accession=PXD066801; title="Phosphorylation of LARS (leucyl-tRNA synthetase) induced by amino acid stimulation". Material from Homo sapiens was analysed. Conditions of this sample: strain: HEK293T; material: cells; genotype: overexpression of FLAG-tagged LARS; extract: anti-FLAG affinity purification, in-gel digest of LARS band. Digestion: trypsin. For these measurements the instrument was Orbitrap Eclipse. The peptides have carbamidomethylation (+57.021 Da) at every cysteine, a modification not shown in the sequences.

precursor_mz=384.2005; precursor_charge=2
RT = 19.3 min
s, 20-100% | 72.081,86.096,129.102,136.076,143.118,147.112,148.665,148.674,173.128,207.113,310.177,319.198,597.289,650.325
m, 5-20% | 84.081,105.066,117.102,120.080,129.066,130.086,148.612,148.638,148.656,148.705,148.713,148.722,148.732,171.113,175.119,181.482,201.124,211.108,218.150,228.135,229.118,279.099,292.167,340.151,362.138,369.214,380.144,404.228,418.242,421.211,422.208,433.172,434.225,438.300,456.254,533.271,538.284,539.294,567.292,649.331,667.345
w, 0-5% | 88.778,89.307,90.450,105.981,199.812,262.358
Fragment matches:
- a2, 143.118
- y5, 597.289
- imm Y, 136.076
- y1, 147.112
- imm L/I, 86.096
- y1-H2O, 129.102
- y3, 319.198
- y4, 434.225
- imm K-NH3, 84.081
- y2, 218.150
- YDT internal, 380.144
- y2-NH3, 201.124
- y1-NH3, 130.086
- b2, 171.113
Peptide: GIYDTAK
Estimated probability: 98%
Alternative assignments: -
Elemental formula: C34H54N8O12
Share of listed intensity explained: 40%
Cleavages seen: 5 of 6
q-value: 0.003
Taxon: Homo sapiens
Measured neutral mass: 766.386 Da
Cleavage: one end was not made by the enzyme